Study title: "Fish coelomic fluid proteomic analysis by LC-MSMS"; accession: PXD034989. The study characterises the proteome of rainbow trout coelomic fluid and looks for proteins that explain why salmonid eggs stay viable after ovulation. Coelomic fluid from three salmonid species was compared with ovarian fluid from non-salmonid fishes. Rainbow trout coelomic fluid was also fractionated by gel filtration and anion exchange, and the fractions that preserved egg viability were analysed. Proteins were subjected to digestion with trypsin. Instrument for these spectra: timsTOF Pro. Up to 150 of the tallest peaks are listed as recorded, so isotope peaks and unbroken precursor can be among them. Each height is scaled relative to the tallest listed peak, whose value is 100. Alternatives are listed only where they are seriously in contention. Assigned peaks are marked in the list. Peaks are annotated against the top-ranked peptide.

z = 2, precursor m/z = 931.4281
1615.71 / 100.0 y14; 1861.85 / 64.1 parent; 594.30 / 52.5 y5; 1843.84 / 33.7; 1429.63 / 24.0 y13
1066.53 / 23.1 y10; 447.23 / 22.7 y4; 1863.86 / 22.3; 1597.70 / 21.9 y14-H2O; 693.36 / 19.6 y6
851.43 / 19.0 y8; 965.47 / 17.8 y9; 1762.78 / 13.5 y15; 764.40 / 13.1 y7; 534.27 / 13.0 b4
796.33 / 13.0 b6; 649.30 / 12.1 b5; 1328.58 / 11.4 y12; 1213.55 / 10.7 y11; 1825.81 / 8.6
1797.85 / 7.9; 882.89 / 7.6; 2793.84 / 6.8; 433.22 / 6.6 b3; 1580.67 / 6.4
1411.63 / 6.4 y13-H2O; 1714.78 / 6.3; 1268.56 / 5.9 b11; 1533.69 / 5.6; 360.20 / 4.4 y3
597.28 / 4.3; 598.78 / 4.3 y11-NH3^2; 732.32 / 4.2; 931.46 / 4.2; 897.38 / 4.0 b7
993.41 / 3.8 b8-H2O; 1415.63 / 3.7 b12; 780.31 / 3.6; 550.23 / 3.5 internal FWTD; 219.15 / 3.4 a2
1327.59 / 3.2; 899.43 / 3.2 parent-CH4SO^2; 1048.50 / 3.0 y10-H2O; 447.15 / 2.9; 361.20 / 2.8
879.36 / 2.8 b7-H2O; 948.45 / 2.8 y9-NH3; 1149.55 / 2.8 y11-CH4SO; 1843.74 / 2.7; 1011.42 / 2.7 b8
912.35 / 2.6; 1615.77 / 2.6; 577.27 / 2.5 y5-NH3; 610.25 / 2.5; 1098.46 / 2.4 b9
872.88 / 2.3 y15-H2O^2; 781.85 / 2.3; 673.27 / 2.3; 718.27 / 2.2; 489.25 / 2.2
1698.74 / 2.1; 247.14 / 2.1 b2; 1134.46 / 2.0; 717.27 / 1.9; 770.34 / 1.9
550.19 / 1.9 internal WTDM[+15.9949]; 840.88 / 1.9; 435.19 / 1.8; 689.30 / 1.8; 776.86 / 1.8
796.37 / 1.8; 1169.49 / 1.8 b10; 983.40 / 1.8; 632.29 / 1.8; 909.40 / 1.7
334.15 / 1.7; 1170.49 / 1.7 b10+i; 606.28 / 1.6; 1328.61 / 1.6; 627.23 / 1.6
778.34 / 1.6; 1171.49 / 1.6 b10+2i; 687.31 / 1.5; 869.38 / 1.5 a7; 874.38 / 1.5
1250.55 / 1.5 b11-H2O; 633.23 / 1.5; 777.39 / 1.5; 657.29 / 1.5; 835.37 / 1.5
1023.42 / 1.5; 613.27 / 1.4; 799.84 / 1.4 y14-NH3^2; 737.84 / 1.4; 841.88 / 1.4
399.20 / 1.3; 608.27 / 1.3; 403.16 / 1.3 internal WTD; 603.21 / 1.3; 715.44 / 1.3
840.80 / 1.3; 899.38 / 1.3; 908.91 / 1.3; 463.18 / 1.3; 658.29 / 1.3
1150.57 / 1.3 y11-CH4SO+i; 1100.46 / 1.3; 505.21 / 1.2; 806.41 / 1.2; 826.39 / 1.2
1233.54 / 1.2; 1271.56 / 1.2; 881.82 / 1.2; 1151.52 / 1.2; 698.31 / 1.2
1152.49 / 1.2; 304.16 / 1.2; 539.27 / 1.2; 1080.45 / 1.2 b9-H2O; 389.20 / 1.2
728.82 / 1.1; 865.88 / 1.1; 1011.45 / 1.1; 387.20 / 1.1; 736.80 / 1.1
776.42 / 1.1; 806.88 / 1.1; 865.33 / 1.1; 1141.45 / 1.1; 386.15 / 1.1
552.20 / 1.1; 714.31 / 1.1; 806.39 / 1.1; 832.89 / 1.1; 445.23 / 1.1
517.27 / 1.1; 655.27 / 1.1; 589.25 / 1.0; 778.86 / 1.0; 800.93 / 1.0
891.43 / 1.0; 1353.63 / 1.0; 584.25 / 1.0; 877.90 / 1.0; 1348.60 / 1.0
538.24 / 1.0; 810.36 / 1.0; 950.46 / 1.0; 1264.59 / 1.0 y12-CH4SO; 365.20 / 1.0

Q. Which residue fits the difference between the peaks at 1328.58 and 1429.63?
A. The peaks are 101.05 apart, matching threonine (T) with residue mass 101.05.

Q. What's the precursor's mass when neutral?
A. 1860.842 Da, obtained as 2 × (m/z − 1.00728).

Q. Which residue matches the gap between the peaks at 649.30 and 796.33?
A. With a residue mass of 147.04, methionine (M) with oxidation matches the gap of 147.03.

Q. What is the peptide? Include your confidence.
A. VFWTDM[+15.9949]TNSAVFSANR - 99%

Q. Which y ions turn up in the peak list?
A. y3, y4, y5, y6, y7, y8, y9, y10, y11, y12, y13, y14 and y15.

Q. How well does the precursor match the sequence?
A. The error is -2.6 ppm relative to the theoretical m/z of 931.4305.